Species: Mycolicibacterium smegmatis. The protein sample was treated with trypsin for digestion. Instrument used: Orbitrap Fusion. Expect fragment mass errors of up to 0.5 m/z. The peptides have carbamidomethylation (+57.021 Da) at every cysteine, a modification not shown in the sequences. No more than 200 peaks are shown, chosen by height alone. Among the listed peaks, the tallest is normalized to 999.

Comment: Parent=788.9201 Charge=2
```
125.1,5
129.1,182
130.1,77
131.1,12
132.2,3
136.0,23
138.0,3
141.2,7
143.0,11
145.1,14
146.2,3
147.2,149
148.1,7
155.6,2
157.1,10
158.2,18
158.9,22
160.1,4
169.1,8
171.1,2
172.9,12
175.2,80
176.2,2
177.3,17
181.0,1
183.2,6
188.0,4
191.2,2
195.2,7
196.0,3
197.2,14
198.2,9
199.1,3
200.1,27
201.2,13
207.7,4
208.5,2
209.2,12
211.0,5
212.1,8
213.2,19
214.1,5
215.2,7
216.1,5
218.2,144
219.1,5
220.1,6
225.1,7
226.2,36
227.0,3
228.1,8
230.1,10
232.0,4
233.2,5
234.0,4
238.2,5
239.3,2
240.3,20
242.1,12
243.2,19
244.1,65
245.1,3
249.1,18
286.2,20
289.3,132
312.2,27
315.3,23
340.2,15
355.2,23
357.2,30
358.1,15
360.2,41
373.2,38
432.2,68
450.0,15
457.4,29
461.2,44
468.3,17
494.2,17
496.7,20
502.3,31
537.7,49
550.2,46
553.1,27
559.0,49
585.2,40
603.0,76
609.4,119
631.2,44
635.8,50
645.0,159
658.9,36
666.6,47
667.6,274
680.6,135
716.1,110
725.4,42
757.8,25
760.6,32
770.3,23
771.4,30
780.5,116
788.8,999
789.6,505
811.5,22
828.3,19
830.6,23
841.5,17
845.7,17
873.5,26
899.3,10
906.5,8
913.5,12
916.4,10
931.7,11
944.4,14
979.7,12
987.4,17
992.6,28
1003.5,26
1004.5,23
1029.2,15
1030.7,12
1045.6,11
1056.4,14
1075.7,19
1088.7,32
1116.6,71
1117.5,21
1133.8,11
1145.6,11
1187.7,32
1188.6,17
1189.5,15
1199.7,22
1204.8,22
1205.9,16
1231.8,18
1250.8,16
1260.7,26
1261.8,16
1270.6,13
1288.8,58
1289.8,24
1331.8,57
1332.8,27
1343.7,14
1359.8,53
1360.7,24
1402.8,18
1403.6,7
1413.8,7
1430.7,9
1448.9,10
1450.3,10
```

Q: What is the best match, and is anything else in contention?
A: KDEPDRVYITAAAK
Confidence in the match: 99%
Other contenders: none in contention

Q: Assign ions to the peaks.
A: y1-H2O at 129.1; Imm-Y at 136.0; y1 at 147.2; y2-H2O at 200.1; y2 at 218.2; b2-H2O at 226.2; b2 at 244.1; y3 at 289.3; b3-H2O at 355.2; y4 at 360.2; b3 at 373.2; b8++ at 502.3; b9++ at 559.0; b5 at 585.2; y11++ at 603.0; b10++ at 609.4; b11++ at 645.0; y12++ at 667.6; b12++ at 680.6; b13++ or y13-H2O++ at 716.1; y9 at 992.6; b8 at 1003.5; a9 at 1088.7; b9 at 1116.6; b9 isotope at 1117.5; y11-NH3 at 1187.7; y11-NH3 isotope at 1188.6; b10-H2O at 1199.7; y11 at 1204.8; y11 isotope at 1205.9; a11 at 1260.7; b11-H2O at 1270.6; b11 at 1288.8; b11 isotope at 1289.8; b12 at 1359.8; b12 isotope at 1360.7; a13 at 1402.8; b13-NH3 at 1413.8; y13 at 1448.9

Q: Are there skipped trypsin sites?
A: Yes; the enzyme missed 2, after K1 and R6.

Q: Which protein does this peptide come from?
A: Protein translocase subunit SecA 2 (secA2, A0QYG9), residues 410 to 423.

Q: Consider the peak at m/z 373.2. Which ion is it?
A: m/z 373.2, ion b3, the first 3 residues (KDE), charge 1+.